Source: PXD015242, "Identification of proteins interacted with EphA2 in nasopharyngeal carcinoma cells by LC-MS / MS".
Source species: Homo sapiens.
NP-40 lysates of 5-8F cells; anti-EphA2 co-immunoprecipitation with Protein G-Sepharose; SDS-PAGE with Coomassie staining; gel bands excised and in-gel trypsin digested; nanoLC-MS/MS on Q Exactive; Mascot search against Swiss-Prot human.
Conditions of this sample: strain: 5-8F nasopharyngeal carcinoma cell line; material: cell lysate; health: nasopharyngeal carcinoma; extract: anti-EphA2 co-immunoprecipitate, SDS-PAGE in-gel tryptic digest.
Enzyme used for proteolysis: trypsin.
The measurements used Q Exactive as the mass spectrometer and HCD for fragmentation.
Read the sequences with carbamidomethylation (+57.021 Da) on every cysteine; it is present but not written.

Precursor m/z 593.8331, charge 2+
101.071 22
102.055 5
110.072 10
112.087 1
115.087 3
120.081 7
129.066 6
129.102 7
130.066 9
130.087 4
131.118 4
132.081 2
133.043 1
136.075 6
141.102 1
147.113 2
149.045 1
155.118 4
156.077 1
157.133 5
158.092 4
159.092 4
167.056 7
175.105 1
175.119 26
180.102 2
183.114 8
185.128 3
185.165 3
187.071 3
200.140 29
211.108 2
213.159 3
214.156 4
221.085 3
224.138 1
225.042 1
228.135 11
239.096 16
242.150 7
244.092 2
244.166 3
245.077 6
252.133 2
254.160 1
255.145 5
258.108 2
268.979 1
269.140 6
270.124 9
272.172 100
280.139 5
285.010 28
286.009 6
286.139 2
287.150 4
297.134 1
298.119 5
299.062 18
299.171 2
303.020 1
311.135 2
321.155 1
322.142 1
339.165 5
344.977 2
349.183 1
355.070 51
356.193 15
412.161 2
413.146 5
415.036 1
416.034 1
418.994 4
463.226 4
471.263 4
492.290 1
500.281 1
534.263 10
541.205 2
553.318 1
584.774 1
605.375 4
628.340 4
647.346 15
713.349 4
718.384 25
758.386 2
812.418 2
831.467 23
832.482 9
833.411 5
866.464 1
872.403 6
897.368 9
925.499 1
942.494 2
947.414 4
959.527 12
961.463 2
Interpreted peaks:
* 175.119 = y1 +R
* 349.183 = y3 +SS
* 463.226 = y4 +N
* 534.263 = y5 +A
* 647.346 = y6 +L
* 718.384 = y7 +A
* 831.467 = y8 +L
* 959.527 = y9 +Q
* 228.135 = b2 +NL
* 356.193 = b3 +Q
* 158.092 = y1-NH3
* 942.494 = y9-NH3
* 471.263 = y9-H2O++
* 211.108 = b2-NH3
* 339.165 = b3-NH3
* 200.140 = a2
* 299.171 = int. LAN
* 101.071 = imm Q
* 112.087 = imm R-NH3
Suggested sequence: NLQLALANSSR [99%]
Modifications: none; Calculated monoisotopic mass: 1185.6466 Da; Mass error: +4.3 ppm; Share of listed intensity explained: 30%; Backbone bonds with an ion: 8 of 10; Organism: Homo sapiens; Observed mass: 1185.652 Da; Residues the ladder does not order: N1-L2